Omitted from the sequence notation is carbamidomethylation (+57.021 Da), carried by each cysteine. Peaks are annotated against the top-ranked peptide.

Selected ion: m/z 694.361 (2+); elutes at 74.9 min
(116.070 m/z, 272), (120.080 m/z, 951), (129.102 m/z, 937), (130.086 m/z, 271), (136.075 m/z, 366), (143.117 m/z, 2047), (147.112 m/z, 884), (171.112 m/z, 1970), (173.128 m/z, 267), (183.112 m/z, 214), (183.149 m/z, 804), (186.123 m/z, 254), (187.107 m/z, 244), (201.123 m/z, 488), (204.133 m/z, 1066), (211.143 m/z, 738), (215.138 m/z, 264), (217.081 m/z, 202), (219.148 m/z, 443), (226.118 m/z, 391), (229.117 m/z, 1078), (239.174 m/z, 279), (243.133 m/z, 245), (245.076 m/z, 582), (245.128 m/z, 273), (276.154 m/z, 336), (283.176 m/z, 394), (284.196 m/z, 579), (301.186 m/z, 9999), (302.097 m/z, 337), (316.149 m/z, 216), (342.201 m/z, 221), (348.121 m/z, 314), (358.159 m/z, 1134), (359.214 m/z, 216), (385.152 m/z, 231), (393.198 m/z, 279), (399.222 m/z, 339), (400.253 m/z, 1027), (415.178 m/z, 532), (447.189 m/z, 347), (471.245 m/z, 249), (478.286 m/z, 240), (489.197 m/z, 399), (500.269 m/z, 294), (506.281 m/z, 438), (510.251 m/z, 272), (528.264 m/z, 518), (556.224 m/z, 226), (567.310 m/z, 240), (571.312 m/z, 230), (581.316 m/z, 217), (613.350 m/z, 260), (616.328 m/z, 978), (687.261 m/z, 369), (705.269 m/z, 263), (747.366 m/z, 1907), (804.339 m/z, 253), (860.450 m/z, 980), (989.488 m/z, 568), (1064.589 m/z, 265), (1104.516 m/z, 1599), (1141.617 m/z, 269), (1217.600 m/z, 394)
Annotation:
y1	147.112
y2	204.133
y3	301.186
y7	747.366
y8	860.450
y9	989.488
y10	1104.516
y11	1217.600
b2	171.112
b3	284.196
b4	399.222
b5	528.264
y1-18	129.102
y1-17	130.086
y2-18	186.123
y2-17	187.107
y3-18	283.176
b5-18	510.251
a2	143.117
a5	500.269
internal-IP-28	183.149
internal-LD-28	201.123
internal-IP	211.143
internal-EL-28	215.138
internal-DE-28	217.081
internal-LD	229.117
internal-EL	243.133
internal-DE	245.076
internal-LLD	342.201
internal-LDE	358.159
internal-ELM[+15.9949]G	447.189
internal-LLDE	471.245
Interpretation: GLLDELM[+15.9949]GEIPGK
Match confidence: highly likely, 95%
PTMs: oxidation on M7
Formula: C60H102N14O21S
Share of listed intensity explained: 73%
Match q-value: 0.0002
Precursor neutral mass: 1386.707 Da
Specificity: one end was not made by the enzyme

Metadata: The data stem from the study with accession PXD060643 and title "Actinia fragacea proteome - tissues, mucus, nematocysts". Sample species: Actinia fragacea. Proteome survey of the sea anemone Actinia fragacea, comparing the venomous nematocyst extract with four tissues (acrorhagi, tentacles, mesenteric filaments, column) and mucus secretion. Nematocysts were isolated from pooled tentacles of specimen batches, and tissues and mucus were dissected from three specimens, to catalogue toxins, antimicrobial peptides and other bioactive proteins. enzyme=trypsin. The peptides were measured on Q Exactive HF.